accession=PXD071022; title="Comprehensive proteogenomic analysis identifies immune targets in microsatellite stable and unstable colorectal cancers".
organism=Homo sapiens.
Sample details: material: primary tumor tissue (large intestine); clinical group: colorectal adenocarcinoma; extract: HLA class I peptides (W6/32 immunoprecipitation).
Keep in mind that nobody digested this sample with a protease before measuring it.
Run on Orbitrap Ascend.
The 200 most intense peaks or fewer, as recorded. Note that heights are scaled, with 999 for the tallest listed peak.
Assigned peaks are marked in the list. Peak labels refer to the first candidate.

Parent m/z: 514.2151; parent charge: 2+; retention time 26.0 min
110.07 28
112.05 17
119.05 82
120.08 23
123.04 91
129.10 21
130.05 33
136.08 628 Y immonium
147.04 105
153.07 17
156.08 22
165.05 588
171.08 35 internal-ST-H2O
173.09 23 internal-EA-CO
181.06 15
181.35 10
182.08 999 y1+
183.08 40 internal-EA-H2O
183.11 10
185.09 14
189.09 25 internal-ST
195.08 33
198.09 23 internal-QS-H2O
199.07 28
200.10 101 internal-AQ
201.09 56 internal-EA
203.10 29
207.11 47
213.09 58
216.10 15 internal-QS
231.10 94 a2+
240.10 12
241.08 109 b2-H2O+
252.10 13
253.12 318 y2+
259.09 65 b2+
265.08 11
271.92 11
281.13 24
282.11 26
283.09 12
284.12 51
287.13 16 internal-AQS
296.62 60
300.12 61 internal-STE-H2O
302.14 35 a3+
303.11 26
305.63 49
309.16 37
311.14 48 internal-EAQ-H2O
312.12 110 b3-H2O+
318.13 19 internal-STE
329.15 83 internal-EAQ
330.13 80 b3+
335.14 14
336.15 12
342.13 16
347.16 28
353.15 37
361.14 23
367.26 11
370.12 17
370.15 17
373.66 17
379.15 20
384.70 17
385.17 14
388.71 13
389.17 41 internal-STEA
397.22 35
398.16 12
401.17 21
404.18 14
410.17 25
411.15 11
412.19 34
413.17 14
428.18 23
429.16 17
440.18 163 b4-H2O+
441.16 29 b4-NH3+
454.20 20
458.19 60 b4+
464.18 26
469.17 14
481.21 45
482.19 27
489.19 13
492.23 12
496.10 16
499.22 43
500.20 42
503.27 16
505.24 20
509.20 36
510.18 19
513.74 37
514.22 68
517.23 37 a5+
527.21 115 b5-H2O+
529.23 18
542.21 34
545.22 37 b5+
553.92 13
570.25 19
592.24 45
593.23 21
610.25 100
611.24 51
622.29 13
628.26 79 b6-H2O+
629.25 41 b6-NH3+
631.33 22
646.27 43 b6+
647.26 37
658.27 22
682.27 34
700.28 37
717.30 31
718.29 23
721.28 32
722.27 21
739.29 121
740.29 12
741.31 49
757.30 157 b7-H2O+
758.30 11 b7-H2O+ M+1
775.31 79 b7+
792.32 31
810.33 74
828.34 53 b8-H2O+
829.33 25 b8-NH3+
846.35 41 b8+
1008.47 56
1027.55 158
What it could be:
#1 EEAQSTEAY	0.99
Share of listed intensity explained: 53%
Backbone bonds with an ion: 7 of 8
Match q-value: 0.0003
Measured neutral mass: 1026.416 Da